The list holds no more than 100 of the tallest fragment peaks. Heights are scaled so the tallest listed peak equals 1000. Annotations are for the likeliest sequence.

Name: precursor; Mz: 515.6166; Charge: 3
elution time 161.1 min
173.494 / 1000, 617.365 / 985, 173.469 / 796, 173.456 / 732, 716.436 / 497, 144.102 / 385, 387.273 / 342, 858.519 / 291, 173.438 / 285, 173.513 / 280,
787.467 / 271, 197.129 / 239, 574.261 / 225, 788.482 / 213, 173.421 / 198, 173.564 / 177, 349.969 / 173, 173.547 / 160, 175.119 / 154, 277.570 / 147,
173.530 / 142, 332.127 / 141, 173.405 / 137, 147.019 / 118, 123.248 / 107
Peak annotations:
175.119,y1
387.273,y3
617.365,y5
716.436,y6
787.467,y7
858.519,y8
574.261,b5
332.127,internal C(cm)AV
Peptide candidates:
1. EIC(cm)AVLAAVTEVIR (high)
Chemical formula: C67H117N17O22S
Monoisotopic mass: 1543.8280 Da
Backbone bonds with an ion: 7 of 13
Protein match: RRP12-like protein (RRP12, Q5JTH9)
Precursor neutral mass: 1543.828 Da

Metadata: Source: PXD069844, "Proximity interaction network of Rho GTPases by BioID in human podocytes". Species: Homo sapiens. Sample details: material: immortalized podocytes, streptavidin pulldown. Cleavage enzyme: trypsin. Measurements were performed with Orbitrap Fusion as the instrument.